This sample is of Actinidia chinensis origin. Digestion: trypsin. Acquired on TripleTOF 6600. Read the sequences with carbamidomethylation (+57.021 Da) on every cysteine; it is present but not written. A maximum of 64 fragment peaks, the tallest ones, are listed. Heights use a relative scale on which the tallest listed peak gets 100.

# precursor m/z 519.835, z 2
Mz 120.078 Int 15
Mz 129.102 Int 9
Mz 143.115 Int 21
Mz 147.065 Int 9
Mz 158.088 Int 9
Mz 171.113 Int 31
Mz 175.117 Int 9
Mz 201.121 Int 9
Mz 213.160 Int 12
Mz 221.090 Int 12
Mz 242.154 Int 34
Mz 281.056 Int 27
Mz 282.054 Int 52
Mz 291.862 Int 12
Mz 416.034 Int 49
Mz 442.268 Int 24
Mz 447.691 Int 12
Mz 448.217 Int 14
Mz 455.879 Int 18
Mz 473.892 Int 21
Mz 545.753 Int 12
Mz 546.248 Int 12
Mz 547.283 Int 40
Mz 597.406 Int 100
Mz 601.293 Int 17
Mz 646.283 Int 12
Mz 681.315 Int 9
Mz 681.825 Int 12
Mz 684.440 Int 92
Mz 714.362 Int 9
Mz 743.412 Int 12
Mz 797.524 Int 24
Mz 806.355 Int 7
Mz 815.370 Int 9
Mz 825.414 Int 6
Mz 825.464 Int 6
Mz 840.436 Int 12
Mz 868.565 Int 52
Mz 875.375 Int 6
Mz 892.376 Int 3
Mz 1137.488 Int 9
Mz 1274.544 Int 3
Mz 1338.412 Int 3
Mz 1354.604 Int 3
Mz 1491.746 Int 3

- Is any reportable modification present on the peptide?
  No, none.

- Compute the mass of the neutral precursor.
  The calculation (m/z − 1.00728) × 2 returns 1037.655 Da.

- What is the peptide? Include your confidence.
  GLALSPVLLR (0.99)

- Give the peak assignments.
  b2+ 171.113
y1+ 175.117
int(VL) 213.160
b3+ 242.154
b5+ 442.268
y5+ 597.406
y6+ 684.440
y7+ 797.524
y8+ 868.565

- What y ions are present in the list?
  y1, y5, y6, y7 and y8.